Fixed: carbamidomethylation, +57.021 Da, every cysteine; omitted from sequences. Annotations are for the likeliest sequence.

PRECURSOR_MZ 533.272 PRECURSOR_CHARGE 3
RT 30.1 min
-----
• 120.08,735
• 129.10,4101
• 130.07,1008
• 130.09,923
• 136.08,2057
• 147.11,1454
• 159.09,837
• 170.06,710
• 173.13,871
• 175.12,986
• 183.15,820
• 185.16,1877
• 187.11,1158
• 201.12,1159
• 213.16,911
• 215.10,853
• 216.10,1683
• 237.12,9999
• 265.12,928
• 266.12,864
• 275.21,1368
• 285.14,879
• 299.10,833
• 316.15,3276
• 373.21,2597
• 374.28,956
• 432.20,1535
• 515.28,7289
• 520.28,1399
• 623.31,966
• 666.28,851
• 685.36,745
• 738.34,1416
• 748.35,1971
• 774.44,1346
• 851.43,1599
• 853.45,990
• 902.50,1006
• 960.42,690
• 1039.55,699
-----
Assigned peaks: y1 +K at 147.11, y2 +K at 275.21, y3 +V at 374.28, y7 at 774.44, y8 +Q at 902.50, y9 +H at 1039.55, y9²⁺ at 520.28, b2 +TY at 265.12, y1-H2O at 129.10, y1-NH3 at 130.09, a2 at 237.12, int(FFH) at 432.20, imm(F) at 120.08, imm(Y) at 136.08
Putative peptide: TYFFHQAVDDVKK - almost certain, 99%
Modifications: none
Backbone bonds with an ion: 7 of 12
Source protein: Sorting nexin-27 (SNX27, Q96L92)
Organism: Homo sapiens
Neutral mass: 1596.794 Da

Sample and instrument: The material is from Homo sapiens. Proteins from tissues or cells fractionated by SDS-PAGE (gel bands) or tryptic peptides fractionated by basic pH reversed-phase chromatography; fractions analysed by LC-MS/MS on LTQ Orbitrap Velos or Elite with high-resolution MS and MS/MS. Sample conditions: clinical group: histologically normal; time: adult; material: monocytes; extract: basic reversed-phase peptide fractionation; method: basic reversed-phase fractionation, LTQ Orbitrap Elite; fraction: 15. The technique used to fragment the peptides was HCD.